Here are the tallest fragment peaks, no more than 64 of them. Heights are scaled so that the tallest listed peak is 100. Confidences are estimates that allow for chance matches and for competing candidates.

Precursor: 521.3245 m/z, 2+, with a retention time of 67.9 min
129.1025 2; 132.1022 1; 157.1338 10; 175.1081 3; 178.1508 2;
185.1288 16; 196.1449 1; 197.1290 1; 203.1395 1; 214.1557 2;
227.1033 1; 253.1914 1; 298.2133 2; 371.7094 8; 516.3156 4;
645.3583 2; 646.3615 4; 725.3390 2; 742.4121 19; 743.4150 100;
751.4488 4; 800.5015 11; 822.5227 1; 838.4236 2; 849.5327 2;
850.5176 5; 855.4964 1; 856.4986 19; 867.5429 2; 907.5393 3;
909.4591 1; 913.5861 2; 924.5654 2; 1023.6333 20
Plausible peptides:
1. QISIRGIVGV [strong]
Modified residues: none; Formula: C46H84N14O13; Calculated monoisotopic mass: 1040.6342 Da; Share of listed intensity explained: 14%; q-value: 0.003; Source protein: Glycogen phosphorylase, liver form (PYGL, P06737); Protein's organism: Homo sapiens; Observed mass: 1040.634 Da; Order not shown by the fragments: S3-V8
Matched peaks:
175.1081  y2
800.5015  y8
913.5861  y9
867.5429  b8
924.5654  b9
751.4488  b7-NH3
849.5327  b8-H2O
850.5176  b8-NH3
907.5393  b9-NH3
214.1557  a2

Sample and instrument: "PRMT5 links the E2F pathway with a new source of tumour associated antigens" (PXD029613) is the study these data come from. Derived from Homo sapiens. Immunopeptidomics of HLA class I peptides from HCT116 colon cancer cells treated with the PRMT5 inhibitor T1-44 or DMSO vehicle. The aim is to find retained-intron-derived peptides presented on MHC class I after PRMT5 inhibition. Sample details: strain: HCT116; material: colon cancer cells. Take into account that no protease digestion was applied to these peptides. Analysis was carried out on Orbitrap Fusion Lumos.